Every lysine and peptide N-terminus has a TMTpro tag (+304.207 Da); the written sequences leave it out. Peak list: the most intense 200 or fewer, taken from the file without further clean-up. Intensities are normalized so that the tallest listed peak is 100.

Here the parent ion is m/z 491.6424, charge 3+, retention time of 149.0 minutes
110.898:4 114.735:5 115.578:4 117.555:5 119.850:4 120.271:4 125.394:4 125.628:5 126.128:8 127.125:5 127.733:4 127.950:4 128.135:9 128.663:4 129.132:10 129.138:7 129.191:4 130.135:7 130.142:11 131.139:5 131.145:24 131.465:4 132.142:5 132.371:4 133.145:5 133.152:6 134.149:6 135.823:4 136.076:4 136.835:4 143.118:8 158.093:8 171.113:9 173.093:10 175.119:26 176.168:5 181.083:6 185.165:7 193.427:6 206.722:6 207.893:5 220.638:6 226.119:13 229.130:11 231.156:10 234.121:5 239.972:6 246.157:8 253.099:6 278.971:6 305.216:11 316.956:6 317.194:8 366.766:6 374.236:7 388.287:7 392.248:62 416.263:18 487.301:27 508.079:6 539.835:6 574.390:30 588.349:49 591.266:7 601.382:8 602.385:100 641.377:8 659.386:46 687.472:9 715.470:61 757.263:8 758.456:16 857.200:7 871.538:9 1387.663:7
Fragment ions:
y1 +R 175.119
y2 +A 246.157
y3 +A 317.194
y4 +V 416.263
y5 +A 487.301
y6 +T 588.349
y7 +A 659.386
y8 +V 758.456
y9 +L 871.538
b1 +S 392.248
b3 +PI 602.385
b4 +L 715.470
y1-NH3 158.093
y2-NH3 229.130
y7-H2O 641.377
a3 574.390
a4 687.472
VA-CO internal 143.118
VA internal 171.113
AT internal 173.093
cleaved tag 305.216
reporter ion 126.128
reporter ion 127.125
reporter ion 128.135
reporter ion 129.132
reporter ion 129.138
reporter ion 130.135
reporter ion 130.142
reporter ion 131.139
reporter ion 131.145
reporter ion 132.142
reporter ion 133.145
reporter ion 133.152
reporter ion 134.149
Call: SPILVATAVAAR 0.99
Mods: only the fixed ones
Calculated monoisotopic mass: 1471.9047 Da
Mass error: +0.5 ppm
Intensity explained: 73%
Backbone bonds with an ion: 10 of 11
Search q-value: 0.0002
Observed mass: 1471.905 Da

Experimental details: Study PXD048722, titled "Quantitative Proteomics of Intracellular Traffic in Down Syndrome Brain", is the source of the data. organism=Mus musculus. Conditions of this sample: strain: Ts65Dn x B6C3F1 offspring; material: cerebral cortex synaptic fraction; extract: Triton-insoluble synaptic fraction. Digestion: trypsin. The spectra were recorded on Orbitrap Fusion.